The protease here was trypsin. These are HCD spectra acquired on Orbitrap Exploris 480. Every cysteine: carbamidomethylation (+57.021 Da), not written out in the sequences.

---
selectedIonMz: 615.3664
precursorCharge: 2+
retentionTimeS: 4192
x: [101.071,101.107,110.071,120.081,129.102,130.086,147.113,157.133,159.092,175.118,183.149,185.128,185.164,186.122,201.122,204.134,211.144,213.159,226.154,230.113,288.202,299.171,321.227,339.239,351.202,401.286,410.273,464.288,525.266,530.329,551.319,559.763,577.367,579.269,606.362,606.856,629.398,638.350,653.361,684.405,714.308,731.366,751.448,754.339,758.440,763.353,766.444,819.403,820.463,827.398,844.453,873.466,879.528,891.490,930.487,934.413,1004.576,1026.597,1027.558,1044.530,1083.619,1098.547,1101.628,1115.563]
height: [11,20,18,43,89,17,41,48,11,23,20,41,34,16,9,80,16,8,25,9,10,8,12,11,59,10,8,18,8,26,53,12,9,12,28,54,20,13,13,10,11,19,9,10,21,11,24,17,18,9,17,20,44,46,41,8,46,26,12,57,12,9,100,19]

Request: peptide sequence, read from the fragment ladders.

A neutral mass of 1228.718 Da follows from the precursor at m/z 615.3664 with charge 2+.

From the C-terminus, the y series, with water plus one proton (19.018) as its origin:
y1 147.113: +128.095 = K
y2 204.134: +57.021 = G
y3 351.202: +147.068 = F
y4 464.288: +113.086 = L/I
y5 577.367: +113.079 = L/I
y(n) 891.490: +314.123 = a gap, perhaps Q + W
y(n) 1004.576: +113.086 = L/I
y(n) 1101.628: +97.052 = P
What is left from the last y ion to MH+: 128.10 = K

Series: b; read from: N-terminus; start: a proton (1.007):
b2 226.154: +225.147 = a gap, perhaps K + P
b3 339.239: +113.085 = L/I
b4 410.273: +71.034 = A
b6 653.361: +243.088 = a gap, perhaps D + Q, or E + N, or G + W
b7 766.444: +113.083 = L/I
b8 879.528: +113.084 = L/I
b9 1026.597: +147.069 = F
b10 1083.619: +57.022 = G
Spacing between the final b ion and MH+ minus water: 128.10 = K

The steps fix KPLA[243.088 Da]LLFGK, where a mass stands for residues that they leave open. L stands for leucine or isoleucine, which have the same mass.

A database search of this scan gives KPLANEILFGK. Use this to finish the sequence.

Gap 243.088 -> NE (243.086)
The whole peptide comes to 1228.718 Da, against 1228.718 measured.

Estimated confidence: 99%
Ion assignments: 1101.628 -> y10, 129.102 -> y1-18, 204.134 -> y2, 351.202 -> y3, 606.856 -> prec-17^2+, 551.319 -> y10^2+, 1004.576 -> y9, 891.490 -> y8, 879.528 -> b8, 120.081 -> Imm-F, 147.113 -> y1, 606.362 -> prec-18^2+, 1026.597 -> b9, 226.154 -> b2, 766.444 -> b7, 183.149 -> int PL-28, 101.107 -> a1, 464.288 -> y4, 130.086 -> y1-17, 186.122 -> y2-18, 211.144 -> int PL, 638.350 -> int PLANEI, 653.361 -> b6, 321.227 -> b3-18, 1083.619 -> b10, 339.239 -> b3, 577.367 -> y5, 525.266 -> int PLANE, 410.273 -> b4
Likely co-fragmented peptide: LANGDEVEIIR (2+), giving 175.118 -> y1, 185.128 -> b2, 288.202 -> y2, 299.171 -> b3, 401.286 -> y3, 530.329 -> y4, 629.398 -> y5, 758.440 -> y6, 873.466 -> y7, 930.487 -> y8, 1044.530 -> y9, 1115.563 -> y10